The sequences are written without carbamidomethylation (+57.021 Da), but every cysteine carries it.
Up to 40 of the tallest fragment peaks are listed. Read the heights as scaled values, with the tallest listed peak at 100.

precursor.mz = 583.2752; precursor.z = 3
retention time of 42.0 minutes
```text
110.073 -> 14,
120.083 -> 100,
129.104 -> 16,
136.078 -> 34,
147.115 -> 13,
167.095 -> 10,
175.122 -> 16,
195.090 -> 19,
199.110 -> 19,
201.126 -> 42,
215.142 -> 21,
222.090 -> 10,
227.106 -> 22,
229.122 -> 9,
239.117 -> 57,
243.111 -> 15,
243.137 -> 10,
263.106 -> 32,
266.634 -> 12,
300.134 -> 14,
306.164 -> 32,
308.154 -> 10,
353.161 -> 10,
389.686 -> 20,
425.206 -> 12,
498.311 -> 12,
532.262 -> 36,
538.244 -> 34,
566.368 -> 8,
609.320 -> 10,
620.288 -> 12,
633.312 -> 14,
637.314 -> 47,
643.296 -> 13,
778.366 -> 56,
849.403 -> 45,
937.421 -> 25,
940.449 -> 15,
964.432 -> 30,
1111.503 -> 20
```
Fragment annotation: [(175.122, "y1+"), (306.164, "y2+"), (532.262, "y4+"), (266.634, "y4++"), (308.154, "y5++"), (778.366, "y6+"), (389.686, "y6++"), (849.403, "y7+"), (425.206, "y7++"), (964.432, "y8+"), (1111.503, "y9+"), (239.117, "b2+"), (353.161, "b3+"), (538.244, "b5+"), (637.314, "b6+"), (620.288, "b6-NH3+"), (609.320, "a6+"), (199.110, "int(PE-CO)"), (227.106, "int(PE)"), (243.111, "int(NQ)"), (263.106, "int(FD)"), (300.134, "int(NQG)"), (110.073, "immonium H"), (120.083, "immonium F"), (136.078, "immonium Y")]
Best hit: THNQGVFDAYT(-h2o)PEMR
Certainty: 75%
Measured neutral mass: 1746.804 Da

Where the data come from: Sample conditions: material: bacterial cells; medium: meat simulation medium; time: exponential growth phase. For digestion, trypsin was used. Data were collected with HCD fragmentation on Q Exactive HF-X.